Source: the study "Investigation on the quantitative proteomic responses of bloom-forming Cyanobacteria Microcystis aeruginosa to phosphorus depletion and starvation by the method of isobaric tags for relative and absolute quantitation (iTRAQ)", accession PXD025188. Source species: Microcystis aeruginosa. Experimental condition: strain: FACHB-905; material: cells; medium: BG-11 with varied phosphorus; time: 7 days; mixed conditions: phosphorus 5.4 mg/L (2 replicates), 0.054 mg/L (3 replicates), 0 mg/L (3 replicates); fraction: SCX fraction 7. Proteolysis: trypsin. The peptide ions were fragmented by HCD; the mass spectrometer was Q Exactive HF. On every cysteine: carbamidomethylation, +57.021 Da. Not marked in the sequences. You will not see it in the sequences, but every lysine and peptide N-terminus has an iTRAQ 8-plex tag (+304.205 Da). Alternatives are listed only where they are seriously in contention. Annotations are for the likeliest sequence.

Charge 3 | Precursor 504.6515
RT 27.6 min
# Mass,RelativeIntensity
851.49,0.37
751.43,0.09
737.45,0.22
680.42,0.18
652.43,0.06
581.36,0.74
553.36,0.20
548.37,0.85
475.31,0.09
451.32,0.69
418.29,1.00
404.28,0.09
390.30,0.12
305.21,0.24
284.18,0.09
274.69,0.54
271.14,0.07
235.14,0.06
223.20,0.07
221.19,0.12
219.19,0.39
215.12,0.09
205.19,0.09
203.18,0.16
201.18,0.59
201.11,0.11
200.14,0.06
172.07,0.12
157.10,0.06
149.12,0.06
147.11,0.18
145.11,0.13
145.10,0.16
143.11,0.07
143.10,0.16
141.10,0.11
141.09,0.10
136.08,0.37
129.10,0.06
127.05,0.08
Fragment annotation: 451.32 [y1 +K], 548.37 [y2 +P], 274.69 [y2++], 418.29 [b1 +L], 581.36 [b2 +Y], 680.42 [b3 +V], 737.45 [b4 +G], 851.49 [b5 +N], 390.30 [a1], 553.36 [a2], 652.43 [a3], 129.10 [internal VG-CO], 157.10 [internal VG], 172.07 [internal GN], 271.14 [internal VGN], 136.08 [Imm-Y], 305.21 [intact tag]
Likeliest peptide: LYVGNLPK (almost certain)
Precursor mass error: -0.4 ppm
Matched intensity: 65%
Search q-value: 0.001
Protein: RNA-binding protein (MAE_02510, B0JM56)
Taxon: Microcystis aeruginosa
Precursor neutral mass: 1510.933 Da
Order taken from the database: none